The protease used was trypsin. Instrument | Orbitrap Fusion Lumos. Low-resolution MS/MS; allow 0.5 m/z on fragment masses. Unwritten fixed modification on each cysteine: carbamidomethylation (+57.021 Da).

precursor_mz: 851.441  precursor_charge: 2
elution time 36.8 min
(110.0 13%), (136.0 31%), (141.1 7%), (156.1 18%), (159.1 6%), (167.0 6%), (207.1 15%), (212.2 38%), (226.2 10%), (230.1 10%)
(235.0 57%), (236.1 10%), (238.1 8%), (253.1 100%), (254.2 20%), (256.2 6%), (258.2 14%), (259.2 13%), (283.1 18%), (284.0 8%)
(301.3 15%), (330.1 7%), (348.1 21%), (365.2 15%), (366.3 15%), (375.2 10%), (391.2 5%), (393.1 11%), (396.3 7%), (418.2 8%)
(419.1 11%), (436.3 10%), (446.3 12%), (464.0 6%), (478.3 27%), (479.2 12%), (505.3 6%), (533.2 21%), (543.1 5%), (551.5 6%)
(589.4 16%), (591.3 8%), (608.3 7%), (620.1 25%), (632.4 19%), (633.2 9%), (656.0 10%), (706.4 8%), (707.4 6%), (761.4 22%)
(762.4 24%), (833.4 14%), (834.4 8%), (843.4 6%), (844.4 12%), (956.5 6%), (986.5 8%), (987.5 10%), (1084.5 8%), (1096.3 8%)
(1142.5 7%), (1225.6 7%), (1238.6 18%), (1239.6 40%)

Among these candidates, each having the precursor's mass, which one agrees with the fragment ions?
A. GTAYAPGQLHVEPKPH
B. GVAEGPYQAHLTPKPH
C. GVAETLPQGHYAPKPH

The answer is GTAYAPGQLHVEPKPH, option A. Matched fragment ions of the b and y series: 15 for A, 4 for B and 3 for C.

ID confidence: high
Explained peaks:
Imm-H: 110.0
Imm-Y: 136.0
b2-18: 141.1
y1: 156.1
b2: 159.1
b3-18: 212.2
b3: 230.1
y2-18: 235.0
y2: 253.1
a4: 365.2
b4-18: 375.2
b4: 393.1
a5: 436.3
b5-18: 446.3
b5: 464.0
y4: 478.3
y4 13C: 479.2
a6: 533.2
y5-18: 589.4
y11^2: 620.1
y6: 706.4
y7: 843.4
y8: 956.5
y9: 1084.5
y11: 1238.6